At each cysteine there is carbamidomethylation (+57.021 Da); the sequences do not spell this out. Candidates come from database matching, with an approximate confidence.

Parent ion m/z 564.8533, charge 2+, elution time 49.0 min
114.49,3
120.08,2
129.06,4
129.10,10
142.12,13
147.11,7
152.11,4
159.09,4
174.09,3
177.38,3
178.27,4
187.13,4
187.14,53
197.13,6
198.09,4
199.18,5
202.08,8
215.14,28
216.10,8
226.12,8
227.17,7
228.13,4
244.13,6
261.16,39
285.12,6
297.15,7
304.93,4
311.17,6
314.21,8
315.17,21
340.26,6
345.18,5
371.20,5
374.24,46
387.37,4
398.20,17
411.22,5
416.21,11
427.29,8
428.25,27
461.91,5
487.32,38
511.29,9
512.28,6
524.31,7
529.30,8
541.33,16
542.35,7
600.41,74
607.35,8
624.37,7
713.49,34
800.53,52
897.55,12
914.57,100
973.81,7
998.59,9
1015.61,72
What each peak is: y1+ at 147.11; y2+ at 261.16; y3+ at 374.24; y4+ at 487.32; y5+ at 600.41; y6+ at 713.49; y7+ at 800.53; y8+ at 914.57; y9+ at 1015.61; b2+ at 215.14; b4+ at 416.21; b5+ at 529.30; y1-H2O+ at 129.10; y2-NH3+ at 244.13; y9-NH3+ at 998.59; b2-H2O+ at 197.13; b3-H2O+ at 311.17; b4-H2O+ at 398.20; b6-H2O+ at 624.37; a2+ at 187.14; int. NS-CO at 174.09; int. TN-H2O at 198.09; int. IL-CO at 199.18; int. NS at 202.08; int. TN at 216.10; int. IL at 227.17; int. IN at 228.13; int. NSI-H2O at 297.15; int. SIL at 314.21; int. NSI at 315.17; int. ILI at 340.26; int. SILI at 427.29; int. NSIL at 428.25
Top hit: ITNSILIINK 0.99
Elemental formula: C51H93N13O15; Monoisotopic mass: 1127.6914 Da; Share of listed intensity explained: 83%; Cleavages seen: 9 of 9; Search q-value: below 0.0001; Observed mass: 1127.692 Da

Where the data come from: The material is from Staphylococcus aureus. Digestion protease: trypsin. Instrument = Orbitrap Fusion Lumos.